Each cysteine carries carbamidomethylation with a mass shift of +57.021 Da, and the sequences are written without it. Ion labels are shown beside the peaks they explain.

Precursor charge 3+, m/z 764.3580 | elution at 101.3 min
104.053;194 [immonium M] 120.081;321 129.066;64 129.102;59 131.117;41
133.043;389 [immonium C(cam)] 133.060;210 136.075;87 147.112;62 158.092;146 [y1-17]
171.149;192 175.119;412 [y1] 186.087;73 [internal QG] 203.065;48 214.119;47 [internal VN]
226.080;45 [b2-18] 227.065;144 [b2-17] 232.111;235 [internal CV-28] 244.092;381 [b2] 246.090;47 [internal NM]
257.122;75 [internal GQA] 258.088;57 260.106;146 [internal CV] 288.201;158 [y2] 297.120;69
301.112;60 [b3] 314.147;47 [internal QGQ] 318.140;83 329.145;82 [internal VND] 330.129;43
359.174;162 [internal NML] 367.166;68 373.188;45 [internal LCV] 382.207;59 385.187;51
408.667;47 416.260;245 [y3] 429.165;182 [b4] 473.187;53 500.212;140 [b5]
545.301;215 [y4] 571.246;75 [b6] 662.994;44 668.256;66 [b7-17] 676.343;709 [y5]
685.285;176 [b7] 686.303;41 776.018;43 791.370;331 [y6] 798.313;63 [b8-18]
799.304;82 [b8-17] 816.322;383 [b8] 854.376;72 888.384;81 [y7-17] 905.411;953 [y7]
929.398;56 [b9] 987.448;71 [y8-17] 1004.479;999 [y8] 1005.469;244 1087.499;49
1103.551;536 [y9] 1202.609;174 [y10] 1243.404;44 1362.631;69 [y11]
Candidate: DQGQAANMLCVVVNDMEQLR
Certainty: 0.99
Molecular formula: C92H155N29O33S3 | Error: +0.8 ppm | Matched intensity: 80% | Bonds covered: 18 of 19 | Precursor neutral mass: 2290.052 Da

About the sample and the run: Sample species: Homo sapiens. Recorded for this sample: strain: SW480; material: cells; health: colon carcinoma; treatment: KP1339; extract: cytoplasmic fraction; method: Q Exactive shotgun proteomics. The protein sample was treated with trypsin for digestion. Peptides were fragmented with HCD.